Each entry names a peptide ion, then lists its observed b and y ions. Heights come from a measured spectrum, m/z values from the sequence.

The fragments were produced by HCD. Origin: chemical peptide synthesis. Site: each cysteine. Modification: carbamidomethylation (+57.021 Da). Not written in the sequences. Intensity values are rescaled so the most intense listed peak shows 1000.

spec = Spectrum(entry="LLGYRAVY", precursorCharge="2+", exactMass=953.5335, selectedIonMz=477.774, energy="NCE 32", peakList=[(182.081, 70, "y1"), (227.175, 70, "b2"), (508.288, 20, "y4"), (671.351, 40, "y5"), (674.398, 30, "b6"), (728.373, 1000, "y6"), (773.467, 30, "b7"), (841.457, 250, "y7")])

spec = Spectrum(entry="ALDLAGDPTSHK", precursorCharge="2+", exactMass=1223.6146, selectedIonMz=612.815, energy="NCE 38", peakList=[(147.113, 50, "y1"), (185.128, 440, "b2"), (284.172, 260, "y2"), (300.155, 1000, "b3"), (371.204, 210, "y3"), (413.239, 20, "b4"), (472.251, 40, "y4"), (569.304, 1000, "y5"), (684.331, 80, "y6"), (741.353, 290, "y7"), (812.390, 370, "y8"), (925.474, 100, "y9"), (1040.501, 160, "y10")])

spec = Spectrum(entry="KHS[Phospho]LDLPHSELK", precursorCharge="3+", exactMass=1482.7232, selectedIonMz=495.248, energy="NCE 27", peakList=[(147.113, 797, "y1"), (217.083, 68, "b3²⁺"), (260.197, 865, "y2"), (266.161, 324, "b2"), (307.169, 230, "y5²⁺"), (331.139, 176, "b5²⁺"), (355.695, 1000, "y6²⁺"), (387.681, 135, "b6²⁺"), (412.237, 878, "y7²⁺"), (436.207, 68, "b7²⁺"), (476.271, 392, "y4"), (504.737, 135, "b8²⁺"), (526.293, 122, "y9²⁺"), (612.774, 527, "b10²⁺"), (661.271, 500, "b5"), (669.316, 257, "b11²⁺"), (678.321, 648, "y11²⁺"), (710.383, 838, "y6"), (774.355, 270, "b6"), (823.467, 95, "y7")])